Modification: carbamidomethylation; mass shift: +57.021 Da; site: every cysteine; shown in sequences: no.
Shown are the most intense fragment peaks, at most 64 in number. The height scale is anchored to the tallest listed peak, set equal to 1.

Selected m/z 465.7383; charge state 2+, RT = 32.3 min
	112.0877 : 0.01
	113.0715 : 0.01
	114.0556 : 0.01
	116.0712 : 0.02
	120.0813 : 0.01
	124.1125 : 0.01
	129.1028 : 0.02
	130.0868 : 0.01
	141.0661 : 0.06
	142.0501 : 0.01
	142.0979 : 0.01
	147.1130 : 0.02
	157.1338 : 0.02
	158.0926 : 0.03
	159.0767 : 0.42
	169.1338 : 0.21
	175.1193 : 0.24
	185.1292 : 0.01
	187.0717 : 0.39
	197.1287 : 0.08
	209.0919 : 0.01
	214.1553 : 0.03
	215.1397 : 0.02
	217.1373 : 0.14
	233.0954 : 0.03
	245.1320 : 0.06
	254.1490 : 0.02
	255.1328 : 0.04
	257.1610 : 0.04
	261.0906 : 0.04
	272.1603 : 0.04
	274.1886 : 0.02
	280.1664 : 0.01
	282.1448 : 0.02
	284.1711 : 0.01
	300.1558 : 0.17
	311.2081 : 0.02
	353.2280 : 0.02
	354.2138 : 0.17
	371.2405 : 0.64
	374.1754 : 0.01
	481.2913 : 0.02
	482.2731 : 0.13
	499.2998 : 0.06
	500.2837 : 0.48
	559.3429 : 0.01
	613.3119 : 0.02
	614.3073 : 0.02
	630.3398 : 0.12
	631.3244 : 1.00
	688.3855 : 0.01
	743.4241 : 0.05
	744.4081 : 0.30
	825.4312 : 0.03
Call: DALMQ(deam)PVR, probability 99%
Modifications: deamidation on Q5 | Theoretical neutral mass: 929.4641 Da | Explained intensity: 87% | Precursor neutral mass: 929.462 Da
Identified fragments:
	112.0877 : 0.01 imm. R-NH3
	113.0715 : 0.01 none
	114.0556 : 0.01 none
	116.0712 : 0.02 none
	120.0813 : 0.01 none
	124.1125 : 0.01 none
	129.1028 : 0.02 none
	130.0868 : 0.01 none
	141.0661 : 0.06 none
	142.0501 : 0.01 none
	142.0979 : 0.01 none
	147.1130 : 0.02 none
	157.1338 : 0.02 int(AL-CO)
	158.0926 : 0.03 y1-NH3
	159.0767 : 0.42 a2
	169.1338 : 0.21 int(PV-CO)
	175.1193 : 0.24 y1
	185.1292 : 0.01 int(AL)
	187.0717 : 0.39 b2
	197.1287 : 0.08 int(PV)
	209.0919 : 0.01 none
	214.1553 : 0.03 none
	215.1397 : 0.02 none
	217.1373 : 0.14 int(LM-CO)
	233.0954 : 0.03 int(MQ(deam)-CO)
	245.1320 : 0.06 int(LM)
	254.1490 : 0.02 none
	255.1328 : 0.04 none
	257.1610 : 0.04 y2-NH3
	261.0906 : 0.04 int(MQ(deam))
	272.1603 : 0.04 a3
	274.1886 : 0.02 y2
	280.1664 : 0.01 none
	282.1448 : 0.02 b3-H2O
	284.1711 : 0.01 none
	300.1558 : 0.17 b3
	311.2081 : 0.02 none
	353.2280 : 0.02 y3-H2O
	354.2138 : 0.17 y3-NH3
	371.2405 : 0.64 y3
	374.1754 : 0.01 int(LMQ(deam))
	481.2913 : 0.02 none
	482.2731 : 0.13 y4-H2O
	499.2998 : 0.06 none
	500.2837 : 0.48 y4
	559.3429 : 0.01 none
	613.3119 : 0.02 none
	614.3073 : 0.02 none
	630.3398 : 0.12 none
	631.3244 : 1.00 y5
	688.3855 : 0.01 none
	743.4241 : 0.05 none
	744.4081 : 0.30 y6
	825.4312 : 0.03 none

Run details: The sample comes from Homo sapiens. Enzyme: trypsin. Dissociation method: HCD.